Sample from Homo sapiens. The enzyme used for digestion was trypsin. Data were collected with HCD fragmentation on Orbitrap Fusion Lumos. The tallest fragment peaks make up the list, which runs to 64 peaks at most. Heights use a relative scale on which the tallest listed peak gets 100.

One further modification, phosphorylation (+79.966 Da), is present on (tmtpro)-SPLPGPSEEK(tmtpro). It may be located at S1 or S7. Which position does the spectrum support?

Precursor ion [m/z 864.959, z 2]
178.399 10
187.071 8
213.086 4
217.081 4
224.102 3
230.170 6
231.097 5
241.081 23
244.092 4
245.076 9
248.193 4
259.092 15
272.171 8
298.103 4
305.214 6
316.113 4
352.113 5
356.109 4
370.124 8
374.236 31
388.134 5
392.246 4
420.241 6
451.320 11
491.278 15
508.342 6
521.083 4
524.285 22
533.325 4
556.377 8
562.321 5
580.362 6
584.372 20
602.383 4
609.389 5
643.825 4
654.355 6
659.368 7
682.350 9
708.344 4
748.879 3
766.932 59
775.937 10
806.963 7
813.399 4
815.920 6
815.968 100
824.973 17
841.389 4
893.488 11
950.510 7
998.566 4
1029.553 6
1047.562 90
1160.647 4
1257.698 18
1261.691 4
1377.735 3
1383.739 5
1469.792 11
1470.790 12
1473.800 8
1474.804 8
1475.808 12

The peptide is (tmtpro)-S(ph)PLPGPSEEK(tmtpro); the site is S1. On the basis of y7(2+) at 524.285, y7 at 1047.562 and y9 at 1257.698, the site that fits is S1, not S7.

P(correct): 0.99
Ions assigned:
| m/z | ion |
|---|---|
| 451.320 | y1 |
| 580.362 | y2 |
| 893.488 | y5 |
| 950.510 | y6 |
| 1047.562 | y7 |
| 524.285 | y7(2+) |
| 1160.647 | y8 |
| 1257.698 | y9 |
| 682.350 | b3 |
| 1029.553 | y7-18 |
| 584.372 | b3-98 |
| 654.355 | a3 |
| 815.968 | parent-98(2+) |
| 217.081 | int SE |
| 231.097 | int EE-28 |
| 241.081 | int EE-18 |
| 259.092 | int EE |
| 305.214 | cleaved tag |